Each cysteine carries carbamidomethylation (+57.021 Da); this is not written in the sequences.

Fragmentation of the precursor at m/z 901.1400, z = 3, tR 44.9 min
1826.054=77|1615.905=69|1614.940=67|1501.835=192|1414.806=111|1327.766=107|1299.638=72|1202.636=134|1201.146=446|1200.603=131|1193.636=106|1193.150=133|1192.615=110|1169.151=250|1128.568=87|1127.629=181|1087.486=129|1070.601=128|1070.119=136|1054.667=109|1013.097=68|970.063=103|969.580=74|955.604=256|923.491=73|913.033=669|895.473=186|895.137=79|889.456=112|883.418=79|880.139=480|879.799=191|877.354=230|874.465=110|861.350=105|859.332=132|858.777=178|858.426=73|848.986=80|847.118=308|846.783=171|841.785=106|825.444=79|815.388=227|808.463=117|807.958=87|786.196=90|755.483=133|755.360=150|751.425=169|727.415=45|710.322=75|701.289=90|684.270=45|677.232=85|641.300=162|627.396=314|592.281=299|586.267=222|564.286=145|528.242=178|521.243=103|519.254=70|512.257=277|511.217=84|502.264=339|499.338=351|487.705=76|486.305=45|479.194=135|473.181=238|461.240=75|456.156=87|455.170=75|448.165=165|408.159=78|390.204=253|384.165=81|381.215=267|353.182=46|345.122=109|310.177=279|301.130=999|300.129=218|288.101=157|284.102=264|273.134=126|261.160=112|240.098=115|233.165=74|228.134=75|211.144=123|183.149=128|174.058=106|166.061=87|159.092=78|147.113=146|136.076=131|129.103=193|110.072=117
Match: YHM(ox)DNSLPIISSGSEVSLKQPVRK (near certain)
Calculated mass: 2700.3905 Da | Share of listed intensity explained: 50% | Bond coverage: 18 of 23 | Protein match: SHC-transforming protein 4 (SHC4, Q6S5L8) | Protein's organism: Homo sapiens | Order not fixed by the main ion series: G13-E15, S17-L18, P21-R23
Assignments:
mz,ion
110.072,Imm-H
129.103,y1-H2O
136.076,Imm-Y
147.113,y1
183.149,int(LP-CO)
211.144,int(LP)
273.134,a2
301.130,b2
384.165,b3-CH4SO
448.165,b3
479.194,b8-NH3++
487.705,b8++
499.338,y4
592.281,b10-NH3++
627.396,y5
677.232,b5
751.425,y14++
755.483,y6
807.958,y15++
808.463,y15++ isotope
846.783,y23+++
847.118,y23+++ isotope
859.332,b7-H2O
877.354,b7
895.137,parent-H2O+++
895.473,parent-NH3+++
913.033,y17++
955.604,y8
969.580,y18++
1013.097,y19++
1054.667,y9
1070.119,y20++
1087.486,b9
1127.629,y21++
1169.151,y22-CH4SO++
1192.615,y22-NH3++
1201.146,y22++
1327.766,y12
1414.806,y13
1501.835,y14
1614.940,y15

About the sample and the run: The sample material stems from Homo sapiens. The peptides result from digestion with trypsin. The technique used to fragment the peptides was HCD.